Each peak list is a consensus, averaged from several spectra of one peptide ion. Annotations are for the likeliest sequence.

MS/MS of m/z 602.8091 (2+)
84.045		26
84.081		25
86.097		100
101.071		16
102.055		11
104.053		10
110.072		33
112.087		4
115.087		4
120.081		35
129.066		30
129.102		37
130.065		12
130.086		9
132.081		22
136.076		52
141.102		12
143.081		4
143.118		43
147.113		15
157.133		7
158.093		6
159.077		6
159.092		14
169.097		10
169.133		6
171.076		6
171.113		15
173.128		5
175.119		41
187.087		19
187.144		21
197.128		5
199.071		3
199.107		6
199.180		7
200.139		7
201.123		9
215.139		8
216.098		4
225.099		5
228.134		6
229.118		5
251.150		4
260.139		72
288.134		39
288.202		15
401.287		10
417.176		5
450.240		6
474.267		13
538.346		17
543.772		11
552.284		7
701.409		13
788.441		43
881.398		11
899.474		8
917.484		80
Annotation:
ion	m/z
y1 +R	175.119
y2 +I	288.202
y3 +L	401.287
y4 +H	538.346
y5 +Y	701.409
y6 +S	788.441
y7 +E	917.484
y8 2+ +W	552.284
b2 +TW	288.134
b3 +E	417.176
y1-NH3	158.093
y7-H2O	899.474
y7-H2O 2+	450.240
y8-NH3 2+	543.772
a2	260.139
HL internal	251.150
imm(E-H2O)	84.045
imm(L/I)	86.097
imm(E)	102.055
imm(H)	110.072
imm(R-NH3)	112.087
imm(Y)	136.076
imm(W)	159.092
Matches: {"TWESYHLIR": "99%"}
Modifications: none; Matched intensity: 57%; Taxon: Escherichia coli

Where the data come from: Organism(s): Escherichia coli. The technique used to fragment the peptides was HCD.